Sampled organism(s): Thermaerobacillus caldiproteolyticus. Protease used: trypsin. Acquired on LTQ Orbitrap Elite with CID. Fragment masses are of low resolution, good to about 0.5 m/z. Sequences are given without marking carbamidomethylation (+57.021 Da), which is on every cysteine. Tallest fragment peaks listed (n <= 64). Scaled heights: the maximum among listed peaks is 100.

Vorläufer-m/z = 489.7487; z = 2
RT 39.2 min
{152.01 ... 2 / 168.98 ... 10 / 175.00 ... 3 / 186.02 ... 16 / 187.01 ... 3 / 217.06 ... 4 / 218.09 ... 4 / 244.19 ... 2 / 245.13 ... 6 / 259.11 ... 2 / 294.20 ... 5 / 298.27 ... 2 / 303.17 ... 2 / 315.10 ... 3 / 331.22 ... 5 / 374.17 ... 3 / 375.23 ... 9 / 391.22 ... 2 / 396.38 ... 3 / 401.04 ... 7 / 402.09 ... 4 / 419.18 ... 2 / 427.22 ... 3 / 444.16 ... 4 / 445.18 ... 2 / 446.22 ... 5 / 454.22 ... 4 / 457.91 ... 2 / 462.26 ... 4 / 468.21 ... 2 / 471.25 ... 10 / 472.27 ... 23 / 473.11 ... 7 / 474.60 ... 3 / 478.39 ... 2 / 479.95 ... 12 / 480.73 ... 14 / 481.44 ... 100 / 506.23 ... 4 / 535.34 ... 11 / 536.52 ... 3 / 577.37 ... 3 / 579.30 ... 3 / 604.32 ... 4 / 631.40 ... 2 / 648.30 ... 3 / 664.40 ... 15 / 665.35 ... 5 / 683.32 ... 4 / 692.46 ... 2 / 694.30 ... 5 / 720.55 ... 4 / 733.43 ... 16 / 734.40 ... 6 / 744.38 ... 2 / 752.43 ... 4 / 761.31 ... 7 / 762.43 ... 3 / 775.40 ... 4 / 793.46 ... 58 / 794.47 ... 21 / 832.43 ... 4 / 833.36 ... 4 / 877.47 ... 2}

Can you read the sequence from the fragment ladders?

The uncharged mass of the precursor at m/z 489.7487 (2+) is 977.483 Da.

y series, read from the C-terminus, starting from water plus a proton (19.018):
y2 218.09: +199.07 = possibly A + K/Q (order not shown)
y3 331.22: +113.13 = L/I
y4 478.39: +147.17 = F
y5 535.34: +56.95 = G
y6 664.40: +129.06 = E
y7 793.46: +129.06 = E
Last y -> MH+ (whole peptide): 185.03 = possibly A + N, or G + K/Q (order not shown)

b ions in order from the N-terminus, measured from a proton (1.007):
b2 186.02: +185.01 = possibly A + N, or G + K/Q (order not shown)
b3 315.10: +129.08 = E
b4 444.16: +129.06 = E
b6 648.30: +204.14 = possibly F + G, or G + M(+15.99) (order not shown)
b7 761.31: +113.01 = L/I
b8 832.43: +71.12 = A
Remainder from the last b ion to MH+ minus water: 128.05 = K/Q

Combined: {185.01}EEGFLA(K/Q). These steps give only the mass of each gap. Any L could be I.

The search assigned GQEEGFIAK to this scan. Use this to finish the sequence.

185.01 = GQ (calculated 185.080)
Total: 977.482 Da calculated, 977.483 Da from the precursor.

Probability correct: 99%
Fragment ions: 168.98 (b2-NH3+) | 186.02 (b2+) | 218.09 (y2+) | 315.10 (b3+) | 331.22 (y3+) | 427.22 (b4-NH3+) | 444.16 (b4+) | 478.39 (y4+) | 480.73 (parent-H2O++) | 535.34 (y5+) | 536.52 (y5+ M+1) | 648.30 (b6+) | 664.40 (y6+) | 665.35 (y6+ M+1) | 733.43 (a7+) | 744.38 (b7-NH3+) | 761.31 (b7+) | 762.43 (b7+ M+1) | 775.40 (y7-H2O+) | 793.46 (y7+) | 794.47 (y7+ M+1) | 832.43 (b8+)